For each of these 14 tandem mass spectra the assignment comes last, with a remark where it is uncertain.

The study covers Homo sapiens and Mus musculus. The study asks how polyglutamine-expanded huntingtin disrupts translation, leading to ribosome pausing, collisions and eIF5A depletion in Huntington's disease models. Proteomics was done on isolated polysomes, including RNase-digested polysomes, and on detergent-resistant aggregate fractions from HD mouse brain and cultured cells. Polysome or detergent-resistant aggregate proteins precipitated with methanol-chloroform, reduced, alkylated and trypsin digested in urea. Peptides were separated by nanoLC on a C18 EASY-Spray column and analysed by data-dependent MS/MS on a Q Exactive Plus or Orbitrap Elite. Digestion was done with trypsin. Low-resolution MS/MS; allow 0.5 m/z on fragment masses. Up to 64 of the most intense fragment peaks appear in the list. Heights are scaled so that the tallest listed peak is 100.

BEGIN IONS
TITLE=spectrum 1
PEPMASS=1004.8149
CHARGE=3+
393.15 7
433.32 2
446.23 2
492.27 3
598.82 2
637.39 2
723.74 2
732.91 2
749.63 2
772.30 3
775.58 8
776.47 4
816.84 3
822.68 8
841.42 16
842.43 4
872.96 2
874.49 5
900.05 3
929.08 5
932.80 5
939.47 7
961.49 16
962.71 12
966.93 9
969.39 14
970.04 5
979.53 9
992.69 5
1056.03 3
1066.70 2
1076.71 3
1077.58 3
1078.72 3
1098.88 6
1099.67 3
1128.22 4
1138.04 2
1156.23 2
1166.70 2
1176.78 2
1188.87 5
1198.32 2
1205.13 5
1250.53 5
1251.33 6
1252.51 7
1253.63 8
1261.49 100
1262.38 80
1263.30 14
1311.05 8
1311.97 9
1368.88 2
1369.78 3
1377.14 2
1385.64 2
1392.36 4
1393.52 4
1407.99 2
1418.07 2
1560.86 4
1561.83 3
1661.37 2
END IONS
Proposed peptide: no confident match
Precursor neutral mass: 3011.423 Da

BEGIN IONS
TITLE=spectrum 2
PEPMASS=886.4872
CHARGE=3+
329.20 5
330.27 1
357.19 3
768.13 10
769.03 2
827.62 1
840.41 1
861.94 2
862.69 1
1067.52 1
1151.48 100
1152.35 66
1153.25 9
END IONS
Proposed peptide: [Carbamidomethyl]-WLPAGDALLQMITIHLPSPVTAQK [unlikely, 35%]; alternatively anything else [likely, 65%]
Precursor neutral mass: 2656.440 Da
Annotation: 357.19: b2, 768.13: y22^3 or b7, 1151.48: y22^2

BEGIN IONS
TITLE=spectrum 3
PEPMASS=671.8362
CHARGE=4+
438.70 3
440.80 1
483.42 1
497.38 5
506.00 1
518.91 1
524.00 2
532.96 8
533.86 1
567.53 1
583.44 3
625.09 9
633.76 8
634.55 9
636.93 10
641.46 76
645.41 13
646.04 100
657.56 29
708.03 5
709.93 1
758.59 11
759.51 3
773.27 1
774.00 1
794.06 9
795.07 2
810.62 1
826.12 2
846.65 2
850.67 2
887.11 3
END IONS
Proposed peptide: GHNGWVTQIATTPQFPDM[Carbamidomethyl]ILSASR [unlikely, 20%]; alternatively GHNGWVTQIATTPQFPD[Carbamidomethyl]MILSASR [unlikely, 15%]; alternatively anything else [likely, 65%]
Same sequence; the site is what is uncertain.
Precursor neutral mass: 2683.316 Da
Annotation for the first candidate: 497.38: b9^2, 532.96: b10^2, 583.44: b11^2, 625.09: b12-H2O^2, 633.76: b12^2, 646.04: y6

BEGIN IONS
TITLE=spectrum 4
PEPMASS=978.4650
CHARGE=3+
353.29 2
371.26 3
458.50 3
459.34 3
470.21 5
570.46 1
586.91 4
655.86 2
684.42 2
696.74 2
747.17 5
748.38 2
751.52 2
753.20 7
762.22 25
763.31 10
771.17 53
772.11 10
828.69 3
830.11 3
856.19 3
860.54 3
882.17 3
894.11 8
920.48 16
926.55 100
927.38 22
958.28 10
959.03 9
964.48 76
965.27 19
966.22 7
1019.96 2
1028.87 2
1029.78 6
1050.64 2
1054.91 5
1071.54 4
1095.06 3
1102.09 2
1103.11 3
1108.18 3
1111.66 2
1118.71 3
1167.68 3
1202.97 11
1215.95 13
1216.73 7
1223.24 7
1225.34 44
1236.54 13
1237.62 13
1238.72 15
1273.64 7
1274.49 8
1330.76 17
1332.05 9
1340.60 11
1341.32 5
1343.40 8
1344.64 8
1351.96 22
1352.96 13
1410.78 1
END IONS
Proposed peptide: [Carbamyl]-NPPGFAFVEFEDPRDAADAVRELDGR [unlikely, 30%]; alternatively anything else [likely, 70%]
Precursor neutral mass: 2932.373 Da
Annotation: 458.50: y8^2, 586.91: y11^2, 762.22: y14-H2O^2 or y14-NH3^2, 771.17: y14^2, 828.69: y15^2, 894.11: y24^3, 926.55: y25^3, 1071.54: y19-H2O^2, 1095.06: b20^2, 1340.60: y24^2, 1351.96: b24^2

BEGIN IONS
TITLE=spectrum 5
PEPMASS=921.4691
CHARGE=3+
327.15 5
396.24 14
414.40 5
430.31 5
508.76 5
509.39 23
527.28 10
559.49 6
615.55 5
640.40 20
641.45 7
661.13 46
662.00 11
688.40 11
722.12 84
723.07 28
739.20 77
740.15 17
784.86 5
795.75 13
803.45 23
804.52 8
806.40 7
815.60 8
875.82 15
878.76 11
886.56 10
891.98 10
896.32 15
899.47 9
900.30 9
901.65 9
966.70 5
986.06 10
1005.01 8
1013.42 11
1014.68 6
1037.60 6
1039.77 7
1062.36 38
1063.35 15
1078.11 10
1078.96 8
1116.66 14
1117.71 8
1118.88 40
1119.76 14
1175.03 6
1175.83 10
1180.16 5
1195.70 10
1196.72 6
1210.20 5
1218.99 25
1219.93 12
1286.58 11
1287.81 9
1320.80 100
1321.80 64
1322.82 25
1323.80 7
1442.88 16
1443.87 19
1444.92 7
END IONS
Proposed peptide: [Carbamyl]-GIISILDEEC[Carbamidomethyl]LRPGEATDLTFLEK [possible, 40%]; alternatively anything else [possible, 60%]
Precursor neutral mass: 2761.385 Da
Annotation: 327.15: b3, 396.24: b4-H2O, 414.40: b4, 509.39: b5-H2O, 527.28: b5, 640.40: b6, 641.45: b6 13C, 661.13: y12^2, 722.12: b12^2, 739.20: y13^2, 795.75: y14^2, 875.82: y15^2, 966.70: y8, 1013.42: b9, 1037.60: y9, 1062.36: y18^2, 1118.88: y19^2, 1175.03: y20^2, 1218.99: y21^2, 1286.58: b11, 1320.80: y12, 1321.80: y12 13C, 1442.88: b12

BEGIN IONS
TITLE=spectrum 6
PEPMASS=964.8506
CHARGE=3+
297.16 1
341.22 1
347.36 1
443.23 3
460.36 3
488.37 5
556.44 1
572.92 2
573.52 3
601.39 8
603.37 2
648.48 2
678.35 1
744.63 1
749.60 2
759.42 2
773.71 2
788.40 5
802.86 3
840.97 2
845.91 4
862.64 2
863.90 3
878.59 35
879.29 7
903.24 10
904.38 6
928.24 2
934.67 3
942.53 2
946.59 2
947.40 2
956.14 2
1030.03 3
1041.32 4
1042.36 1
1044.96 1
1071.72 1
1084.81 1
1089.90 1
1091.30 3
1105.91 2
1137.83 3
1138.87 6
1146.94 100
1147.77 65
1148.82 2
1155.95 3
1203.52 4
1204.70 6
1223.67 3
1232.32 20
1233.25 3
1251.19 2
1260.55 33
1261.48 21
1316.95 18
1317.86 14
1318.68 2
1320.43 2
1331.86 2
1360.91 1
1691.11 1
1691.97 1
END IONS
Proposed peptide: LFIGGLPNYLNDDQ[Deamidated]VKELLTSFGPLK [possible, 55%]; alternatively LFIGGLPNYLN[Deamidated]DDQVKELLTSFGPLK [unlikely, 25%]; alternatively anything else [unlikely, 20%]
Same sequence; the site is what is uncertain.
Precursor neutral mass: 2891.530 Da
Annotation for the first candidate: 460.36: a5, 601.39: b6, 749.60: y7, 788.40: y14^2, 845.91: y15^2, 862.64: y8, 878.59: y24^3, 903.24: y16^2, 1041.32: y18^2, 1137.83: y20-H2O^2, 1146.94: y20^2, 1203.52: y21^2, 1260.55: y23^2, 1316.95: y24^2, 1331.86: y12

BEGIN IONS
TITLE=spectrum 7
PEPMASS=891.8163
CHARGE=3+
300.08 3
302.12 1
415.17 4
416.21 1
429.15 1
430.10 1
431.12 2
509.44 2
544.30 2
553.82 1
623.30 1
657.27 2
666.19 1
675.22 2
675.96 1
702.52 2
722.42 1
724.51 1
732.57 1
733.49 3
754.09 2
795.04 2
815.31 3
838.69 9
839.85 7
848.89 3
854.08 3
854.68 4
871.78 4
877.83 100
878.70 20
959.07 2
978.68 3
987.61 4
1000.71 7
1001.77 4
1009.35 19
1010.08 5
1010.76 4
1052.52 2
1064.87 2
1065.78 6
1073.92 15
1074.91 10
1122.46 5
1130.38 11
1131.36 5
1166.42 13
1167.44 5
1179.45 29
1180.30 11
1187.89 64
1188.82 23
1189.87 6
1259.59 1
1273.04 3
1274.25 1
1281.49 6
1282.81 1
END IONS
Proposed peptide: IWDLEGK[Carbamyl]IIVDELKQEVISTSSK [unlikely, 25%]; alternatively anything else [likely, 75%]
Precursor neutral mass: 2672.427 Da
Annotation: 300.08: b2, 415.17: b3, 416.21: b3 13C, 657.27: b5, 838.69: y15^2, 978.68: y9, 1009.35: y18^2, 1073.92: y19^2, 1130.38: y20^2, 1179.45: y21-NH3^2, 1187.89: y21^2

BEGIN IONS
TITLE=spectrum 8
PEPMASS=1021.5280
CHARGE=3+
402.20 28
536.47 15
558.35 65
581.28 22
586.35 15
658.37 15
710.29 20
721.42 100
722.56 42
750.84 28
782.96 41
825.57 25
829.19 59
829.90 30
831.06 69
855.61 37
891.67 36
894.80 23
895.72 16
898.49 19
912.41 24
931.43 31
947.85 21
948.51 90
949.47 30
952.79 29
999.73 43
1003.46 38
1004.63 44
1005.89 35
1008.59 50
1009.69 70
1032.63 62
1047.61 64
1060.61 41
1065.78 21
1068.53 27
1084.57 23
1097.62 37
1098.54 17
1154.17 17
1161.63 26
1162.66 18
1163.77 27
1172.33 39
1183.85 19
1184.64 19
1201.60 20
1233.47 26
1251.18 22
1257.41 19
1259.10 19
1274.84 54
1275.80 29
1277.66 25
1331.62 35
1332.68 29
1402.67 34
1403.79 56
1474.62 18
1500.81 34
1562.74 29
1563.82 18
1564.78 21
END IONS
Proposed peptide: [Carbamidomethyl]-LM[Oxidation]EPIYLVEIQC[Carbamidomethyl]PEQVVGGIYGVLNR [possible, 50%]; alternatively LM[Oxidation]E[Carbamidomethyl]PIYLVEIQC[Carbamidomethyl]PEQVVGGIYGVLNR [unlikely, 5%]; alternatively anything else [possible, 45%]
Same sequence; the site is what is uncertain.
Precursor neutral mass: 3061.562 Da
Annotation for the first candidate: 402.20: y3, 558.35: y5, 581.28: b9^2, 721.42: y6, 722.56: y6 13C, 750.84: y14^2, 831.06: y15^2, 891.67: y8, 894.80: b14^2 or y16^2, 948.51: y9, 949.47: y9 13C, 999.73: b16-H2O^2, 1008.59: b16^2, 1032.63: b8, 1047.61: y10, 1065.78: y19^2, 1161.63: b9, 1162.66: b9 13C, 1251.18: y22-H2O^2, 1274.84: y12, 1275.80: y12 13C, 1331.62: b23^2, 1402.67: b11, 1403.79: y13, 1500.81: y14, 1562.74: b12, 1563.82: b12 13C

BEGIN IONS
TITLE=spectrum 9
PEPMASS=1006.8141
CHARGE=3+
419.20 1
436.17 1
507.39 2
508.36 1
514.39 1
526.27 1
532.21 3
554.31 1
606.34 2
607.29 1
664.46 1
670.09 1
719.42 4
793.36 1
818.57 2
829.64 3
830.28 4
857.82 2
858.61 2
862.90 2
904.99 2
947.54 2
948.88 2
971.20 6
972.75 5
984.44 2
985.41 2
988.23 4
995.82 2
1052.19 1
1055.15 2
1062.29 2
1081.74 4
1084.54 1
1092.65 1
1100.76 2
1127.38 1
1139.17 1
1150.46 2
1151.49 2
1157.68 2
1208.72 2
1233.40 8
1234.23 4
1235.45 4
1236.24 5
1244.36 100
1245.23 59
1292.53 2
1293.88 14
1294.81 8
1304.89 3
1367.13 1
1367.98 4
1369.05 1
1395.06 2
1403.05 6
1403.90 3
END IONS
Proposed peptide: ITAFVPNDGC[Carbamidomethyl]LNFIEENDEVLVAGFGR with a sodium ion in place of a proton (+21.982 Da); the site is not settled [probable, 90%]
Protein match: Small ribosomal subunit protein uS12 (RPS23, P62266) | Precursor neutral mass: 3017.420 Da
Annotation: 507.39: y5, 508.36: y5 13C, 532.21: b5, 606.34: y6, 607.29: y6 13C, 719.42: y7, 972.75: y17^2, 1150.46: b20^2, 1244.36: y22^2, 1293.88: y23^2

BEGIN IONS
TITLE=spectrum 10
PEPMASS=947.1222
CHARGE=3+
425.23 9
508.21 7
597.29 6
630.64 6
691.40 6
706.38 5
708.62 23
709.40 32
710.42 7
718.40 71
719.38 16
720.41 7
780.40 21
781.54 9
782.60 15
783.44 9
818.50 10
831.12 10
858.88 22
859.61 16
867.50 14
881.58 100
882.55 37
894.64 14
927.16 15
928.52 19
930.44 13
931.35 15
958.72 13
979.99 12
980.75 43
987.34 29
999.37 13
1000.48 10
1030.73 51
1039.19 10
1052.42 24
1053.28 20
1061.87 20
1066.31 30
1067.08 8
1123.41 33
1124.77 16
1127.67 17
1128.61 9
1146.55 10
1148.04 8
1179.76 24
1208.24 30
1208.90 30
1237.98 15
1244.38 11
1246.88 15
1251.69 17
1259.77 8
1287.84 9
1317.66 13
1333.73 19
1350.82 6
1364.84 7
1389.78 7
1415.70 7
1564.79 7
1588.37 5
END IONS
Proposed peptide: [Carbamyl]-YFAGNLASGGAAGATSLC[Carbamidomethyl]FVYPLDFAR [probable, 85%]; alternatively anything else [unlikely, 15%]
Precursor neutral mass: 2838.345 Da | Residues the ladder does not order: Y1-A3, N5-L6, G10-A11, G13-A14, T15-L17, P22-L23, D24-R27
Annotation: 425.23: b3, 508.21: y4, 691.40: b6-H2O, 709.40: b6, 710.42: b6 13C, 718.40: y6, 719.38: y6 13C, 780.40: b7, 781.54: b7 13C, 858.88: y15^2, 867.50: b8, 881.58: y7, 882.55: y7 13C, 894.64: y16^2, 930.44: b19^2 or y17^2, 958.72: y18^2, 979.99: b20^2, 980.75: y8, 987.34: y19^2, 1030.73: y20^2, 1052.42: b11, 1053.28: b11 13C, 1061.87: b21^2, 1066.31: y21^2, 1127.67: y9, 1128.61: y9 13C, 1179.76: y23^2, 1208.24: y24^2, 1251.69: b14, 1287.84: y10

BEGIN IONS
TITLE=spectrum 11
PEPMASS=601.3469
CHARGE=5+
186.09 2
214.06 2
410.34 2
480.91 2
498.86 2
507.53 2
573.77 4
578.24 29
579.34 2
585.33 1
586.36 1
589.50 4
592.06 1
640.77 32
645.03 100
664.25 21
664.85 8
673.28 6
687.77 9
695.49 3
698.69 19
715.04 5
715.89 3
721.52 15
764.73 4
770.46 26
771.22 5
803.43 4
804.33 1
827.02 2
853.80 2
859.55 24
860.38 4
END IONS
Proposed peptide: NVTLPAVFK[Carbamyl]APIRPDIVNFVHTNLRK [unlikely, 20%]; alternatively NVTLPAVFKAPIRPDIVNFVHTNLRK[Carbamyl] [unlikely, 5%]; alternatively anything else [likely, 75%]
Same sequence; the site is what is uncertain.
Precursor neutral mass: 3001.698 Da
Annotation for the first candidate: 186.09: a2, 214.06: b2, 578.24: b6-H2O, 579.34: b6-H2O 13C, 640.77: y16^3, 664.25: y17^3, 695.49: b7, 721.52: y18^3, 770.46: y19^3, 803.43: y20^3, 827.02: y21^3, 859.55: y22^3

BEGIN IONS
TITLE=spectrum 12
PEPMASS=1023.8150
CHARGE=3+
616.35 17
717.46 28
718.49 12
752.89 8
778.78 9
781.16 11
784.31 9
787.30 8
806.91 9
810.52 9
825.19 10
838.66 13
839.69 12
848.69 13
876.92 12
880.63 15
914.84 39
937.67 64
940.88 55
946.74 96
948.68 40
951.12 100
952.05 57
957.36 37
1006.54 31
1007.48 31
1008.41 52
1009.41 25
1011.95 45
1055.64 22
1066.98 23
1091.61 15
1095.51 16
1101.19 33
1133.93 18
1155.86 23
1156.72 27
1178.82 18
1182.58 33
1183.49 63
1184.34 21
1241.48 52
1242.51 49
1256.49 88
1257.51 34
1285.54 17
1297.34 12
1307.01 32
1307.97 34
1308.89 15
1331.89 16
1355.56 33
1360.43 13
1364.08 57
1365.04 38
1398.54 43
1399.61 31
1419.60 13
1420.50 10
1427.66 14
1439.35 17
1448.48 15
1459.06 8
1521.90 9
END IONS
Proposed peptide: AEPPQC[Carbamidomethyl]TSLAWSADGQ[Deamidated]TLFAGYTDNLVR [possible, 60%]; alternatively AEPPQC[Carbamidomethyl]TSLAWSADGQTLFAGYTDNLVR picked at isotope +1 [unlikely, 5%]; alternatively anything else [unlikely, 35%]
Deamidation and a 13C precursor both add about 1 Da.
Precursor neutral mass: 3068.423 Da
Annotation for the first candidate: 616.35: y5, 717.46: y6, 718.49: y6 13C, 778.78: y14^2, 784.31: b7, 880.63: y7, 914.84: y17^2, 937.67: y8, 1008.41: y9, 1009.41: y9 13C, 1066.98: b20^2, 1095.51: b21^2, 1241.48: b11, 1242.51: b11 13C, 1285.54: b24^2, 1398.54: b26^2, 1439.35: b27-H2O^2, 1448.48: b27^2

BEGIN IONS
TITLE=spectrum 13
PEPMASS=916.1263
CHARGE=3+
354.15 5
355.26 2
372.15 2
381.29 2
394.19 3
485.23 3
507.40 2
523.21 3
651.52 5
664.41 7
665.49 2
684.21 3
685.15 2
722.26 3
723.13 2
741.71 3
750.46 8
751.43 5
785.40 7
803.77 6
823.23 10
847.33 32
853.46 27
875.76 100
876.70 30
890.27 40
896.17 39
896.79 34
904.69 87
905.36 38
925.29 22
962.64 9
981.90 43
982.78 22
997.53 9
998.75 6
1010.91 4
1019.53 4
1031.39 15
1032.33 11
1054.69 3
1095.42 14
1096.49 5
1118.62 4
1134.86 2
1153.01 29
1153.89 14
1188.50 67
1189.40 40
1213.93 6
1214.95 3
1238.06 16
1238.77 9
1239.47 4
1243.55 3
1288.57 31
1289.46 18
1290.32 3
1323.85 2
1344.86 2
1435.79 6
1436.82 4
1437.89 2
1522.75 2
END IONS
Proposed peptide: [Carbamyl]-QTVADQVLVGSYC[Carbamidomethyl]VFSNQGGLVHPK [probable, 85%]; alternatively anything else [unlikely, 15%]
Precursor neutral mass: 2745.357 Da | Residues the ladder does not order: S11-V22, H23-K25
Annotation: 372.15: b3, 381.29: y3, 785.40: b7, 847.33: y15^2, 853.46: y24-H2O^3 or y24-NH3^3, 875.76: y16^2, 925.29: y17^2, 981.90: y18^2, 997.53: b9, 1019.53: y10-NH3, 1031.39: y19^2, 1054.69: b10, 1095.42: y20^2, 1153.01: y21^2, 1188.50: y22^2, 1238.06: y23^2, 1288.57: y24^2

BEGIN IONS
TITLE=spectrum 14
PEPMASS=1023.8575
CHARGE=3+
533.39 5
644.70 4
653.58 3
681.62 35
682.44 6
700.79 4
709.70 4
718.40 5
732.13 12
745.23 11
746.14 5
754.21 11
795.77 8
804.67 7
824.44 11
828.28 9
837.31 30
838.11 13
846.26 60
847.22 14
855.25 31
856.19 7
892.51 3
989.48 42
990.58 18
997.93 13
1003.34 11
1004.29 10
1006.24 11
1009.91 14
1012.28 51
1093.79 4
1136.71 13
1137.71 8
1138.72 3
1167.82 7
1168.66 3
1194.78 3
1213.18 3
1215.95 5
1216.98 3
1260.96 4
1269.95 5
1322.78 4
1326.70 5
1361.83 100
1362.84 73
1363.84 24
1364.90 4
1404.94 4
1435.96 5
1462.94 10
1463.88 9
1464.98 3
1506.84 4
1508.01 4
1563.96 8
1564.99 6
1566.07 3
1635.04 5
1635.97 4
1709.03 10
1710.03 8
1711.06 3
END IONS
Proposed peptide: [Carbamyl]-GTLKGHNGWVTQIATTPQFPDMILSASR [unlikely, 30%]; alternatively GTLK[Carbamyl]GHNGWVTQIATTPQFPDMILSASR [unlikely, 5%]; alternatively anything else [likely, 65%]
Same sequence; the site is what is uncertain.
Precursor neutral mass: 3068.551 Da
Annotation for the first candidate: 533.39: y5, 681.62: y12^2, 718.40: b13^2, 732.13: y13^2, 745.23: b14-H2O^2, 754.21: b14^2, 795.77: b15-H2O^2, 804.67: b15^2, 846.26: b16-H2O^2, 855.25: b16^2, 892.51: y8, 989.48: y9 or y18^2, 1093.79: b10, 1136.71: y10, 1137.71: y10 13C, 1194.78: b11, 1322.78: b12, 1361.83: y12, 1362.84: y12 13C, 1404.94: b26^2, 1435.96: b13, 1462.94: y13, 1463.88: y13 13C, 1506.84: b14, 1508.01: b14 13C, 1563.96: y14, 1564.99: y14 13C, 1635.04: y15, 1635.97: y15 13C, 1709.03: b16, 1710.03: b16 13C